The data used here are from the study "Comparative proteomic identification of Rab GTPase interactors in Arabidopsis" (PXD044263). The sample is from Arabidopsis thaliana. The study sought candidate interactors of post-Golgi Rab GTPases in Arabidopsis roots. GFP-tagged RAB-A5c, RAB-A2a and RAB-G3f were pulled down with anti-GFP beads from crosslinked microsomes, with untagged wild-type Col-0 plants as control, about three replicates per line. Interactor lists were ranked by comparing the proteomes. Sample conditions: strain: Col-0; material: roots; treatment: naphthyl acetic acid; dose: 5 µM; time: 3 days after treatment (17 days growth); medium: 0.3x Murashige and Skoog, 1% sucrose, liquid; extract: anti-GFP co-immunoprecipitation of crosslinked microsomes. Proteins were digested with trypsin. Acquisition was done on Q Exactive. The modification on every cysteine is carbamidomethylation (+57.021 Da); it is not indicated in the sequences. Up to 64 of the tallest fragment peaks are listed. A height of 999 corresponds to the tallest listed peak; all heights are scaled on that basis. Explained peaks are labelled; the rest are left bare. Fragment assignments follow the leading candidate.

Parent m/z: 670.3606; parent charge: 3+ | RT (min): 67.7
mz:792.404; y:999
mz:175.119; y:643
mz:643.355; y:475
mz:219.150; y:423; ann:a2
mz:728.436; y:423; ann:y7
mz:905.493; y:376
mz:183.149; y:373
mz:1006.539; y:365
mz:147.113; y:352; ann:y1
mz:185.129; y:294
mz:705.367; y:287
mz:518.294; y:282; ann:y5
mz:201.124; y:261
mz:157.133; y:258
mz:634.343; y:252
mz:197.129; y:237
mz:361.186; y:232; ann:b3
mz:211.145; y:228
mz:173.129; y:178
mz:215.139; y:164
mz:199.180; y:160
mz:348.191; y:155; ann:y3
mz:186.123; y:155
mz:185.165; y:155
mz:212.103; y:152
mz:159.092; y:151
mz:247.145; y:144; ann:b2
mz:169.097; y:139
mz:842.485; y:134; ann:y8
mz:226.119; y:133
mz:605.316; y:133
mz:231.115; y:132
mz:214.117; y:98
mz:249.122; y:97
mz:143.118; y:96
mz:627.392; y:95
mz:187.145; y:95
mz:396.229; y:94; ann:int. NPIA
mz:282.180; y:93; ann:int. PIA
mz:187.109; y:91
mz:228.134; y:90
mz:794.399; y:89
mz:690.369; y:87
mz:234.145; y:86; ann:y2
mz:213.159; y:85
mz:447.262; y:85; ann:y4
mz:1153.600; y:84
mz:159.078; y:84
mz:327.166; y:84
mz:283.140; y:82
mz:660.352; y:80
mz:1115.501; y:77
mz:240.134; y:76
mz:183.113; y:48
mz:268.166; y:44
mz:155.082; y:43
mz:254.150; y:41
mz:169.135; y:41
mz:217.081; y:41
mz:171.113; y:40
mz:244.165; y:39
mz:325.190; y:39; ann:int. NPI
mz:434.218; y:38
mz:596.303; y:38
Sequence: FVNVSGSLYTVNPIAVNSK
ID confidence: firm, 99%
Modifications: none
Chemical formula: C91H145N23O28
Error: -1.5 ppm
Intensity explained: 23%
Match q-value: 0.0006
Measured neutral mass: 2008.060 Da
Residues whose order the peaks leave open: F1-V2, V4-V11, P13-I14